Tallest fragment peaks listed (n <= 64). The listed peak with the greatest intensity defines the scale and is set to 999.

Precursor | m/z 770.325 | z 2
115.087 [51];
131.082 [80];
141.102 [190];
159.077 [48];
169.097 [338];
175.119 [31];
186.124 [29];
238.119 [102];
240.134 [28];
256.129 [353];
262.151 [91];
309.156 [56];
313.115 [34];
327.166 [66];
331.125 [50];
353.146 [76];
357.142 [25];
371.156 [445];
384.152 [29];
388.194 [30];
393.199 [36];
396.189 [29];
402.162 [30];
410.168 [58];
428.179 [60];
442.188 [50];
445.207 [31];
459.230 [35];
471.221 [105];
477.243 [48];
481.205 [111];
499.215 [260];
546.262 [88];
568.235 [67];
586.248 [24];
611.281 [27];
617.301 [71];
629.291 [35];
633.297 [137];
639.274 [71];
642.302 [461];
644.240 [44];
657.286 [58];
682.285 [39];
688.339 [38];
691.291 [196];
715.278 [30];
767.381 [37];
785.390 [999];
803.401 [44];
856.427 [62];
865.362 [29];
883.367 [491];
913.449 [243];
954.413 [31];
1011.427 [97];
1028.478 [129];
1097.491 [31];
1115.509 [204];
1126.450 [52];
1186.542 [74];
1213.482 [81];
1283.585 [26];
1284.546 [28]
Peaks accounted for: 175.119: y1, 262.151: y2, 477.243: y5, 644.240: y6, 715.278: y7, 883.367: y9, 442.188: y9 2+, 954.413: y10, 1011.427: y11, 1126.450: y12, 1213.482: y13, 691.291: y15 2+, 159.077: b2, 256.129: b3, 327.166: b4, 586.248: b7, 657.286: b8, 388.194: y4-H2O, 459.230: y5-H2O, 546.262: y6-H3PO4, 617.301: y7-H3PO4, 688.339: y8-H3PO4, 785.390: y9-H3PO4, 865.362: y9-H2O, 393.199: y9-H3PO4 2+, 856.427: y10-H3PO4, 913.449: y11-H3PO4, 1028.478: y12-H3PO4, 1115.509: y13-H3PO4, 1186.542: y14-H3PO4, 642.302: y15-H3PO4 2+, 682.285: y15-H2O 2+, 238.119: b3-H2O, 309.156: b4-H2O, 396.189: b5-H2O, 568.235: b7-H2O, 639.274: b8-H2O, 131.082: a2, 629.291: a8, 141.102: int. AP-CO, 169.097: int. AP, 240.134: int. APA, 331.125: int. ASDG, 371.156: int. PASD, 428.179: int. PASDG, 499.215: int. PASDGA
Best candidate: SAPASDGAPAAS(ph)AGSSR, weak, 55%; or SAPASDGAPAASAGS(ph)SR, weak, 40%
Same sequence; the site is what is uncertain.
Species: Caenorhabditis elegans

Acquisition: The sample under study is from Caenorhabditis elegans. Recorded for this sample: material: whole animals, neuronal proteins labelled by TurboID; genotype: pkc-1(nj3) loss of function; pan-neuronal TurboID; time: young adult; extract: streptavidin-enriched proteins, phosphopeptides. The proteins underwent trypsin digestion. Instrument = Q Exactive HF; fragmentation = HCD.